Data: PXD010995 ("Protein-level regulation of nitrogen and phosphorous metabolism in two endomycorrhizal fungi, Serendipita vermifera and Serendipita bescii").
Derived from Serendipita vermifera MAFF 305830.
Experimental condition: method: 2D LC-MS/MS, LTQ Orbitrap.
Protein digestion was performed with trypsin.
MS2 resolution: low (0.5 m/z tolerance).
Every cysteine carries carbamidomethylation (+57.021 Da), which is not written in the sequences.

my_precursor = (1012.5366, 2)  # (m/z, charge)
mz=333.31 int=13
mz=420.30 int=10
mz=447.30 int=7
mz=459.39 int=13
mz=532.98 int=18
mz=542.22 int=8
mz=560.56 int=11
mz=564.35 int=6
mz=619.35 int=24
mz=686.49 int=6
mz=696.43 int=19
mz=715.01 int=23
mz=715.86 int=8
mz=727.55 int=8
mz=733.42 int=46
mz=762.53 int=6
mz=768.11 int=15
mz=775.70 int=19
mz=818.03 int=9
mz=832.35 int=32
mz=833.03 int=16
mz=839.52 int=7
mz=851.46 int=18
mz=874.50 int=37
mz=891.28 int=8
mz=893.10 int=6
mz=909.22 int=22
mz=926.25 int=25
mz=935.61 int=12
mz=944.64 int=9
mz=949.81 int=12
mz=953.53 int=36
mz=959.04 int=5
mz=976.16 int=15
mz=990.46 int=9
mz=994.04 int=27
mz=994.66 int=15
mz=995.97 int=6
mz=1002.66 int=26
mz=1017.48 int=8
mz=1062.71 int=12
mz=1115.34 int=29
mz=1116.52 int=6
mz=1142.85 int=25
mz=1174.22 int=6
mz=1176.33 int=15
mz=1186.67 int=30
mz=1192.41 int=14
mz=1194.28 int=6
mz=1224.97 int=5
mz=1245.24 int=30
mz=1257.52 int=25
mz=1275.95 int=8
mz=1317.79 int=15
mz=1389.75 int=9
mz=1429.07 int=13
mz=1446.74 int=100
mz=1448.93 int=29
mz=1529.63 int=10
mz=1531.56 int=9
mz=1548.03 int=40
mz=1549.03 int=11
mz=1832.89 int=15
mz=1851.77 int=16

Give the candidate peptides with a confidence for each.
FETVTPYAIGIVNSPM[Oxidation]LR, near certain, 98%

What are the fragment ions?
459.39 b4-H2O, 619.35 y5, 715.01 y13-H2O^2, 733.42 y6, 832.35 y7, 874.50 y16^2, 891.28 b8-H2O, 909.22 b8, 1002.66 y9, 1186.67 y11, 1192.41 b11, 1446.74 y13, 1548.03 y14, 1549.03 y14+i, 1832.89 b17-NH3

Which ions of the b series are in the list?
b8 and b11.

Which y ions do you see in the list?
y5, y6, y7, y9, y11, y13, y14 and y16.

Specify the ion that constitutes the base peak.
That peak, m/z 1446.74, is y13: the last 13 residues (PYAIGIVNSPMLR), charge 1+.

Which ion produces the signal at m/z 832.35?
m/z 832.35 is labelled y7, which refers to the last 7 residues (VNSPMLR), charge 1+.